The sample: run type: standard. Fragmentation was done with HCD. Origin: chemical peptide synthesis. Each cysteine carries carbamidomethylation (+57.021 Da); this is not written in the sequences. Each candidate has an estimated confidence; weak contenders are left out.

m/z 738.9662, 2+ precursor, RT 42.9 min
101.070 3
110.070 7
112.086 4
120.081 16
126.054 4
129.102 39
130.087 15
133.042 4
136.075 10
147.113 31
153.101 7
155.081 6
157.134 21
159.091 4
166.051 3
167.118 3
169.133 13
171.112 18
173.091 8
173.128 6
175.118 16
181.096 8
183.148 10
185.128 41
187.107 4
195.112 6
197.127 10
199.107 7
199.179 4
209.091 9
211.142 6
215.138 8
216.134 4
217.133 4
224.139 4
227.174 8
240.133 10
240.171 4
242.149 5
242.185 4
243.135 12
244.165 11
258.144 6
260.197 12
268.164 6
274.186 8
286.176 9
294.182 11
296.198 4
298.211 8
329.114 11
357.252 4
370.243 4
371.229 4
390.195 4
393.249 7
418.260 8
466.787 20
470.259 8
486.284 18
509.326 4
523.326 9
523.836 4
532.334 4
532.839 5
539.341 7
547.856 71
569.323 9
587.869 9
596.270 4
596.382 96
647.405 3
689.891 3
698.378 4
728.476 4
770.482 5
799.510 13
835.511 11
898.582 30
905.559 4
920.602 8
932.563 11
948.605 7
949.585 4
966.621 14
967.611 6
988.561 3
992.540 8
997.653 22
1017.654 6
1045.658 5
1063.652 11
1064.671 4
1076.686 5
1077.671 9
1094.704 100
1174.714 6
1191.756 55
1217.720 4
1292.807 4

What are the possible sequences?
LATPPVVARIAQLK 99%

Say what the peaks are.
immonium Q at 101.070; immonium R-NH3 at 112.086; y1-H2O+ at 129.102; y1-NH3+ at 130.087; y1+ at 147.113; internal AT-H2O at 155.081; a2+ at 157.134; b2-H2O+ at 167.118; internal PV-CO at 169.133; internal VA at 171.112; internal AT at 173.091; internal TP-H2O at 181.096; b2+ at 185.128; internal PP at 195.112; internal PV at 197.127; internal TP at 199.107; internal QL at 242.149; y2-H2O+ at 242.185; y2+ at 260.197; b3-H2O+ at 268.164; b3+ at 286.176; internal PPV at 294.182; internal PVV at 296.198; y3-H2O+ at 370.243; y3-NH3+ at 371.229; internal PPVV at 393.249; y10-NH3++ at 539.341; y10++ at 547.856; y11-NH3++ at 587.869; y11++ at 596.382; y6+ at 728.476; y7+ at 799.510; y8+ at 898.582; b9+ at 905.559; y9+ at 997.653; y10-NH3+ at 1077.671; y10+ at 1094.704; y11+ at 1191.756; y12+ at 1292.807

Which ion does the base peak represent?
That peak, m/z 1094.704, is y10+: the last 10 residues (PVVARIAQLK), charge 1+.

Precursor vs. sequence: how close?
The theoretical value, m/z 738.9667, yields a relative error of -0.6 ppm.

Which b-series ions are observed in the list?
b2, b3 and b9.